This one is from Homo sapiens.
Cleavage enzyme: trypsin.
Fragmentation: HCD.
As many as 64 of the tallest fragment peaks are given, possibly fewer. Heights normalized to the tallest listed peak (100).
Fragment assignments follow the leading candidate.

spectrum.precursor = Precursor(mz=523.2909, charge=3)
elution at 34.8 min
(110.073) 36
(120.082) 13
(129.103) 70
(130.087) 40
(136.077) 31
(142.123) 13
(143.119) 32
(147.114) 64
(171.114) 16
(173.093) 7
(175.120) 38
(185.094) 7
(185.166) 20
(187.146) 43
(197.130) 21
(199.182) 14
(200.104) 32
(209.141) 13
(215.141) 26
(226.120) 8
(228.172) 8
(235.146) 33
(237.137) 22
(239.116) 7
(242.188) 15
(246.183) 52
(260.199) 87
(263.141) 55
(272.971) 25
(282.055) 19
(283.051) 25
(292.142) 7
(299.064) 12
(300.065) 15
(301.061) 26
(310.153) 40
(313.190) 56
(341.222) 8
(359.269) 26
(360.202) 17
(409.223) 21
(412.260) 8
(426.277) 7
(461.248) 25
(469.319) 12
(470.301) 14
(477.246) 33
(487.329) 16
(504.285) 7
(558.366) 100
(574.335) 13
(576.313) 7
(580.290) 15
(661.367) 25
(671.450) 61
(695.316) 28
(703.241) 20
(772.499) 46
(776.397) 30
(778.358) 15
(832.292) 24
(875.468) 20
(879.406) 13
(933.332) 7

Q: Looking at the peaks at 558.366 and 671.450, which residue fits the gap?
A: The step is 113.084; leucine or isoleucine (L/I) has residue mass 113.084 and matches it.

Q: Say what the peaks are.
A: y1 at 147.114; y2 at 246.183; y3 at 359.269; y4 at 487.329; y5 at 558.366; y6 at 671.450; y7 at 772.499; b2 at 173.093; b3 at 310.153; b4 at 409.223; b6 at 580.290; b7 at 695.316; y1-18 at 129.103; y1-17 at 130.087; y2-18 at 228.172; y4-18 at 469.319; y4-17 at 470.301; b3-18 at 292.142; b8-18 at 778.358; b9-18 at 879.406; int LAQ at 313.190; int QIV at 341.222; int AQIV at 412.260; int LAQI at 426.277; immonium H at 110.073

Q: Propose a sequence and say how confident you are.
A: ATHVGNDTTLAQIVK
Chance of being right: 99%
Alternative assignments: -

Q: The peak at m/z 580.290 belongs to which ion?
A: The peak at m/z 580.290 comes from b6, that is, the first 6 residues (ATHVGN), charge 1+.

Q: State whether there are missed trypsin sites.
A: No site was missed.